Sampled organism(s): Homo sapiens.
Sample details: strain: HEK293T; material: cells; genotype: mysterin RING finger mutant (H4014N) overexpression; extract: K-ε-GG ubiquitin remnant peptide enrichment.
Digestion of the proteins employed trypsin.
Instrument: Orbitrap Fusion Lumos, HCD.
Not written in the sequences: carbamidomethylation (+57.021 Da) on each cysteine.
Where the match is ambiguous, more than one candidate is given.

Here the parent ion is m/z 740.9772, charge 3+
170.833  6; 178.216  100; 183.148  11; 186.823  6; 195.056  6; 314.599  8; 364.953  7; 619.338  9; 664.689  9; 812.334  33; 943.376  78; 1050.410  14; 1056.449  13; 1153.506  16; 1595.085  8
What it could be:
#1 ETM[+15.9949]CSSK[+114.0429]NPIMSQCFDR	strong, 90%
Mods: oxidation on M3 and a diglycine remnant of ubiquitin on K7
Molecular formula: C87H141N27O33S4
Precursor error: +1.3 ppm
Matched intensity: 47%
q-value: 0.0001
Protein: Unconventional myosin-Ic (MYO1C, O00159)
Taxon: Homo sapiens
Precursor neutral mass: 2219.910 Da
Ion assignments:
812.334,y6
943.376,y7
1050.410,b8-H2O
1056.449,y8
1153.506,y9